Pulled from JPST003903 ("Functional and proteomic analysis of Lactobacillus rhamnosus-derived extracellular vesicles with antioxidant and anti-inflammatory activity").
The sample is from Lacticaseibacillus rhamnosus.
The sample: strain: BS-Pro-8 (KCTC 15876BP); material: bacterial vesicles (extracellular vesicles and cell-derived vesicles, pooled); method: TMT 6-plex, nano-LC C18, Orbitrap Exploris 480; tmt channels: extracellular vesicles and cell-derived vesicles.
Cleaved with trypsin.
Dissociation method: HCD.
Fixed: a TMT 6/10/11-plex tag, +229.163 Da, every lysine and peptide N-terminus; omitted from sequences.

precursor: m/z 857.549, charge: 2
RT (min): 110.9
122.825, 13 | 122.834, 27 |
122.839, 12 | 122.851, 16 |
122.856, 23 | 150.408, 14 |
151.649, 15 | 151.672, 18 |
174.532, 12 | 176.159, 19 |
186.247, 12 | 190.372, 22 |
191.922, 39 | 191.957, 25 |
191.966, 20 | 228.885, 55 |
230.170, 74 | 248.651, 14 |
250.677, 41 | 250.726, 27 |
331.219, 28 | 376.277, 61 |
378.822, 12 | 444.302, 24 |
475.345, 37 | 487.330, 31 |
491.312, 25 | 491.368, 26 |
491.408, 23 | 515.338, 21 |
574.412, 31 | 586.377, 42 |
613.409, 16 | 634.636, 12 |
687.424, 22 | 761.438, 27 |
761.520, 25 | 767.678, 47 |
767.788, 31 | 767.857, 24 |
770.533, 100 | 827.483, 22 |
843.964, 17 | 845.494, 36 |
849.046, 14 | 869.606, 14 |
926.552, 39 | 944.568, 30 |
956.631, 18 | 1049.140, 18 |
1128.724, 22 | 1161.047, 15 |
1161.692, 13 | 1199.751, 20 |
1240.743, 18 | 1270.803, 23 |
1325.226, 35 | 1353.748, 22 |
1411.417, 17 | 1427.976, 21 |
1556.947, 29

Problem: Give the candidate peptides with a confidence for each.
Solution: TIAATASVPVVVK (confidence 99%)

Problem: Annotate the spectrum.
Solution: 376.277 y1 | 475.345 y2 | 574.412 y3 | 770.533 y5 | 869.606 y6 | 956.631 y7 | 1128.724 y9 | 1199.751 y10 | 1270.803 y11 | 331.219 b1 | 444.302 b2 | 515.338 b3 | 586.377 b4 | 687.424 b5 | 845.494 b7 | 944.568 b8 | 827.483 b7-H2O | 926.552 b8-H2O | 849.046 precursor-NH3++ | 230.170 intact tag